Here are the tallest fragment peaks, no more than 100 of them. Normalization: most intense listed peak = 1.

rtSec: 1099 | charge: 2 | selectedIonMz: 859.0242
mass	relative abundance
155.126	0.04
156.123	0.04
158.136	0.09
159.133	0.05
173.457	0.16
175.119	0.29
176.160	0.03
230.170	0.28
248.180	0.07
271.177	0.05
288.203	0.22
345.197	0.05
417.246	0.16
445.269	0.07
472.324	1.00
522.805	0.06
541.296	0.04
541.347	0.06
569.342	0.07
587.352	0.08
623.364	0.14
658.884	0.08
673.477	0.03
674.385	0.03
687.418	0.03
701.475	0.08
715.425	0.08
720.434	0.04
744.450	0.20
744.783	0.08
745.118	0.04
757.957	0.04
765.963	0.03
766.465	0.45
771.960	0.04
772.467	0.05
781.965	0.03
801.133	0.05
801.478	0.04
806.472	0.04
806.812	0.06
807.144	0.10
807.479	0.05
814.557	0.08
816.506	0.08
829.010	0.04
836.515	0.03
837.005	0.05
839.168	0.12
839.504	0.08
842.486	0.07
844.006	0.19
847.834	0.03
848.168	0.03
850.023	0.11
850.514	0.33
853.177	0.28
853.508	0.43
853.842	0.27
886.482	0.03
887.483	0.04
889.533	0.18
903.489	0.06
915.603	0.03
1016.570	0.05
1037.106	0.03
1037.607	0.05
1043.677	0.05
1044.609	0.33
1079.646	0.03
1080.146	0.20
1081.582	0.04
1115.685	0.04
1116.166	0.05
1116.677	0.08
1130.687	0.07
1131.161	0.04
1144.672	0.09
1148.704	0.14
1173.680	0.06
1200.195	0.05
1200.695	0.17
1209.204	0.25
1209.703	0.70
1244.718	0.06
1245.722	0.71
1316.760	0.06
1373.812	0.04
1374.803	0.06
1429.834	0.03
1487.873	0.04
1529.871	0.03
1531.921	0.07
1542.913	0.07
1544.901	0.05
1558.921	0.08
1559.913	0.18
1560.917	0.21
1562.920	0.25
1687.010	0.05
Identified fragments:
175.119	y1
288.203	y2
472.324	y4
587.352	y5
674.385	y6
903.489	y8
1016.570	y9
687.418	y10 2+
701.475	b2
814.557	b3
915.603	b4
1130.687	b6
1245.722	b7
623.364	b7 2+
1316.760	b8
658.884	b8 2+
1429.834	b9
715.425	b9 2+
1542.913	b10
771.960	b10 2+
271.177	y2-NH3
673.477	a2
850.023	precursor-H2O 2+
850.514	precursor-NH3 2+
230.170	tag ion
772.467	b10 2+ 13C
Interpretation: (+229.16)-NK(+229.16)ITQSN(+0.98)AILR
P(correct): 99%
Mods: a TMT 6/10/11-plex tag on the N-terminus, a TMT 6/10/11-plex tag on K2 and deamidation on N7 | Chemical formula: C69[13C]8H135N19[15N]2O22 | Precursor mass error: +2.3 ppm | Cleavages seen: 10 of 10 | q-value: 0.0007 | Protein match: Glutathione S-transferase Mu 3 (GSTM3, P21266) | Measured neutral mass: 1716.034 Da

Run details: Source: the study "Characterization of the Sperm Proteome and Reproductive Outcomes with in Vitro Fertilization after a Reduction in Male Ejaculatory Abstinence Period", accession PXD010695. The sample under study is from Homo sapiens. The sample: material: sperm from semen; clinical group: normal. The proteins were cleaved with trypsin. Fragmentation by HCD; spectra measured on Orbitrap Fusion.